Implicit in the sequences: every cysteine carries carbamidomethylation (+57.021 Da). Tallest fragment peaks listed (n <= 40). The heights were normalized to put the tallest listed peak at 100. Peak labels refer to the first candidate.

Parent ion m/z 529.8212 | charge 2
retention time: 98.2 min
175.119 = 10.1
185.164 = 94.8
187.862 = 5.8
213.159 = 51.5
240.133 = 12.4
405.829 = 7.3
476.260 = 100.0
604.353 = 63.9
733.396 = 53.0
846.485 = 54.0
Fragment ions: 175.119 is y1, 185.164 is a2, 213.159 is b2, 476.260 is y4, 604.353 is y5, 733.396 is y6, 846.485 is y7
Top candidate: LVIEKPFGR, medium, 80% or VIIEKPFGR, very low, 15%
Neutral mass: 1057.628 Da

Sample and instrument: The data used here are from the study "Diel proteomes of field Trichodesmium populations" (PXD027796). Sample conditions: organism: Trichodesmium; material: colonies of mixed morphology; setting: open ocean surface, subtropical Atlantic; extract: SDS protein extract, tryptic digest. The digestion used trypsin. Measurements were performed with Q Exactive HF as the instrument.